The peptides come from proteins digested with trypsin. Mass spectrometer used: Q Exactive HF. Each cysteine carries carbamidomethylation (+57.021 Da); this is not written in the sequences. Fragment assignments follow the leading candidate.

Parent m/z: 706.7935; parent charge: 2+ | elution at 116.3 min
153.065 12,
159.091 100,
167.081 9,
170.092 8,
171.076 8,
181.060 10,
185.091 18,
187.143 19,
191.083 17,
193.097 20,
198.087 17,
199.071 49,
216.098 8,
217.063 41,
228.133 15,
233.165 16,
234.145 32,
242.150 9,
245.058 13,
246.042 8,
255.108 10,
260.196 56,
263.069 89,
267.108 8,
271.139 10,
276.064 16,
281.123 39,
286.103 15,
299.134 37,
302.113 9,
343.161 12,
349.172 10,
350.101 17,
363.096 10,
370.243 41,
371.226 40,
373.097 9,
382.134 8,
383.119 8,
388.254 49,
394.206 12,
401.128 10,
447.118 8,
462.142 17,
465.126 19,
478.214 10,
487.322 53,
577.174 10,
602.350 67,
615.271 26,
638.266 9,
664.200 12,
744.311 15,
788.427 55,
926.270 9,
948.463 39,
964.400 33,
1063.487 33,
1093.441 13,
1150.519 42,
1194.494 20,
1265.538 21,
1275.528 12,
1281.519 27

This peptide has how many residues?
It contains 11 residues.

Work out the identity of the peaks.
159.091 → imm(W)
199.071 → b2-CH4SO
228.133 → internal VQ
242.150 → internal QL
245.058 → b2-H2O
260.196 → y2
263.069 → b2
276.064 → internal DC
286.103 → b3-CH4SO
302.113 → internal WD
343.161 → internal DVQ
350.101 → b3
363.096 → internal SDC
370.243 → y3-H2O
371.226 → y3-NH3
388.254 → y3
401.128 → b4-CH4SO
447.118 → b4-H2O
462.142 → internal DCW
465.126 → b4
487.322 → y4
602.350 → y5
788.427 → y6
926.270 → b7
948.463 → y7
1063.487 → y8
1150.519 → y9
1265.538 → y10

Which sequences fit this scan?
M[+15.9949]DSDCWDVQLK [0.99]

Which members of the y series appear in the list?
y2, y3, y4, y5, y6, y7, y8, y9 and y10.

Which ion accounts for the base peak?
m/z 159.091 corresponds to imm(W), i.e. the immonium ion of tryptophan.